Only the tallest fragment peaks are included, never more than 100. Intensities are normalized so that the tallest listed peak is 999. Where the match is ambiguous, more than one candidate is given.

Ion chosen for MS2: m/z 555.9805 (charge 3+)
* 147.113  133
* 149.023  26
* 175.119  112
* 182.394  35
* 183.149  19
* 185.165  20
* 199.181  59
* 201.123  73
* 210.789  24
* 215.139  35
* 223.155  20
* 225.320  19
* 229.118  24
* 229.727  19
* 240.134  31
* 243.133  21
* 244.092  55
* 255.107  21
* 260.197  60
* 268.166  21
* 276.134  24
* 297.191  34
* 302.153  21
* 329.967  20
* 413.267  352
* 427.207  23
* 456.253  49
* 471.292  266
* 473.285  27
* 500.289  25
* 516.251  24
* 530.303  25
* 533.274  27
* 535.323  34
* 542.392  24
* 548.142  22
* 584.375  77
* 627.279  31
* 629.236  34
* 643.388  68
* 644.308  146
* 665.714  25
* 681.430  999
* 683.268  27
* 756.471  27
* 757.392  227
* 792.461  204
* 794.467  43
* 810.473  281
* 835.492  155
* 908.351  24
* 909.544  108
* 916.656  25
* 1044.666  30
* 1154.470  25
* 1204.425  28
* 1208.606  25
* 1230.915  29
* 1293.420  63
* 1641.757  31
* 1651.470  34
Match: MGLVDQLVEPLGPGIK, probability 0.99
Calculated monoisotopic mass: 1664.9171 Da
Precursor error: +1.5 ppm
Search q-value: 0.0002
Source protein: Trifunctional enzyme subunit alpha, mitochondrial (Hadha, Q8BMS1)
Protein positions: 215-230
Organism: Mus musculus
Interpreted peaks: {"y(1)": 147.113, "int VE-CO": 201.123, "int VE": 229.118, "int DQ": 244.092, "y(2)": 260.197, "int PLG": 268.166, "b(3)": 302.153, "y(5)": 471.292, "b(5)": 516.251, "int PLGPGI": 535.323, "y(6)": 584.375, "b(6)-NH3": 627.279, "b(6)": 644.308, "y(7)": 681.430, "b(7)": 757.392, "y(8)-H2O": 792.461, "y(8)": 810.473, "y(9)": 909.544}

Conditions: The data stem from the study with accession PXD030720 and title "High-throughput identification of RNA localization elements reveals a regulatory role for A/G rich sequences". Sample source (organism): Mus musculus. Sample details: material: RNA pull-down eluate from differentiated neuronal cell lysate; extract: desthiobiotinylated RNA affinity purification. Cleavage enzyme: trypsin. The instrument was Q Exactive HF. Where isotope peaks gave a fragment's charge, it was converted to its singly charged m/z.